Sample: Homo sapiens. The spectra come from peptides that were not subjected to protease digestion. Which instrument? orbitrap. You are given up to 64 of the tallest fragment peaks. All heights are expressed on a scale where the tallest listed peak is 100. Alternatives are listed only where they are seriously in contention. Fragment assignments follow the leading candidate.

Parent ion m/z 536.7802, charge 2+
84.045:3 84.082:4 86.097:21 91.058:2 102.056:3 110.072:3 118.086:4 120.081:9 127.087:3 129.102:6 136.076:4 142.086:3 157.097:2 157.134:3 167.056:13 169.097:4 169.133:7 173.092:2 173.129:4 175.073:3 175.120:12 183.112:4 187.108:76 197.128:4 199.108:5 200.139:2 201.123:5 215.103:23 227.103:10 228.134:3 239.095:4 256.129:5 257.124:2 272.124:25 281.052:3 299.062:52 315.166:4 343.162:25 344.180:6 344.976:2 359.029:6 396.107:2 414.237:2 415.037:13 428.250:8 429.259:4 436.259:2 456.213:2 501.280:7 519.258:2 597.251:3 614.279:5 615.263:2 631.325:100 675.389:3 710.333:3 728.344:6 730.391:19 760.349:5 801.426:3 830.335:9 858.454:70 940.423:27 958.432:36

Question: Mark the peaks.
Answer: y1 at 175.120; y5 at 631.325; y6 at 730.391; y7 at 801.426; y8 at 858.454; b2 at 215.103; b3 at 272.124; b4 at 343.162; a2 at 187.108; a4 at 315.166; int. VG-28 at 129.102; int. VG at 157.097; int. VP-28 at 169.133; int. VP at 197.128; int. VGA at 228.134; imm E-18 at 84.045; imm E at 102.056

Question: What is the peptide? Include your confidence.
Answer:
* DVGAVPMVER (prob. 85%)